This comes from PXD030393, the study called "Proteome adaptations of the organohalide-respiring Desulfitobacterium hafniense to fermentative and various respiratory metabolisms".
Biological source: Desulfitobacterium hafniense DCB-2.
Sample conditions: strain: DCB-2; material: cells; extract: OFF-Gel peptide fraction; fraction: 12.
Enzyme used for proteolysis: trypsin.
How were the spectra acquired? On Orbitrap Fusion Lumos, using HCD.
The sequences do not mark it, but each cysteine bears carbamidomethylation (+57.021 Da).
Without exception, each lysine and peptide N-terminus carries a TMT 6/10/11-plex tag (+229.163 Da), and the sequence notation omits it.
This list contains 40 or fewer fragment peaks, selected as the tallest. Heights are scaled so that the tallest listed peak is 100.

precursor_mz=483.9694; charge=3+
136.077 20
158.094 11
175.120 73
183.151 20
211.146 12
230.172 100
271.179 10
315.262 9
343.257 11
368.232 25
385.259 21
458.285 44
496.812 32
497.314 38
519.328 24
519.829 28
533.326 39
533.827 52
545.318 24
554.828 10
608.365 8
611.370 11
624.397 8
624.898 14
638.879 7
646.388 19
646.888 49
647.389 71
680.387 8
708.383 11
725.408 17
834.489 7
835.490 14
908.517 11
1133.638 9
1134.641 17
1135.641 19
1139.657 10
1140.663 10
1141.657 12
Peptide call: LDSYKPLR
Confidence in the match: 99%
PTMs: only the fixed ones; Calculated monoisotopic mass: 1448.8757 Da; Matched intensity: 57%; Organism: Desulfitobacterium hafniense; Neutral mass: 1448.886 Da; Order not fixed by the main ion series: P6-L7
Fragment matches:
136.08 → immonium Y
158.09 → y1-NH3
175.12 → y1
230.17 → cleaved tag
271.18 → y2-NH3
315.26 → a1
343.26 → b1
368.23 → y3-NH3
385.26 → y3
458.29 → b2
496.81 → y6++
497.31 → y6++ M+1
533.33 → b5++
533.83 → b5++ M+1
545.32 → b3
608.37 → int SYK
680.39 → a4
708.38 → b4